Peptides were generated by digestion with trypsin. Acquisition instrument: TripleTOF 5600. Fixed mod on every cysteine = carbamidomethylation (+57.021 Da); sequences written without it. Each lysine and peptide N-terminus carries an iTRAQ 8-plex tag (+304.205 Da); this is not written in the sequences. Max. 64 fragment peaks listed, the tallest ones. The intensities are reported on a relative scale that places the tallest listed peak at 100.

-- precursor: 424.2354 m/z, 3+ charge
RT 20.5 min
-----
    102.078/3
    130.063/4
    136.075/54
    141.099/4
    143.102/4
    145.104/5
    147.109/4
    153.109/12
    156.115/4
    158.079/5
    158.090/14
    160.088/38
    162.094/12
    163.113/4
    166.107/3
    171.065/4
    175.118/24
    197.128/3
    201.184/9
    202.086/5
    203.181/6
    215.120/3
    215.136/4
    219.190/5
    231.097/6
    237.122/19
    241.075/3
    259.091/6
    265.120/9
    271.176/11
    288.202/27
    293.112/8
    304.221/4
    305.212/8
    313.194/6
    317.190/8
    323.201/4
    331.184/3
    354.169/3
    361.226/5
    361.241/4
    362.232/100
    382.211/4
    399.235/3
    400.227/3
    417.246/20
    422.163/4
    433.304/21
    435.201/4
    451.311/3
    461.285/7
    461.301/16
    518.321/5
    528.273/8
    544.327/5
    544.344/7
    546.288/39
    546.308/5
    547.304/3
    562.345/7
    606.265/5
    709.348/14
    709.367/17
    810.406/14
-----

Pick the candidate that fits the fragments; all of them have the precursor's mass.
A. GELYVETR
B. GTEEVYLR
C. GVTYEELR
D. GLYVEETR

C; GVTYEELR.

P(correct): 99%
Peak assignments: 136.075: imm. Y, 158.090: y1-NH3, 175.118: y1, 231.097: int EE-CO, 237.122: y5+++, 259.091: int EE, 265.120: int TY, 271.176: y2-NH3, 288.202: y2, 293.112: int YE, 305.212: intact tag, 362.232: b1, 399.235: y3-H2O, 417.246: y3, 433.304: a2, 461.301: b2, 528.273: y4-H2O, 544.344: b3-H2O, 546.288: y4, 562.345: b3, 709.348: y5, 810.406: y6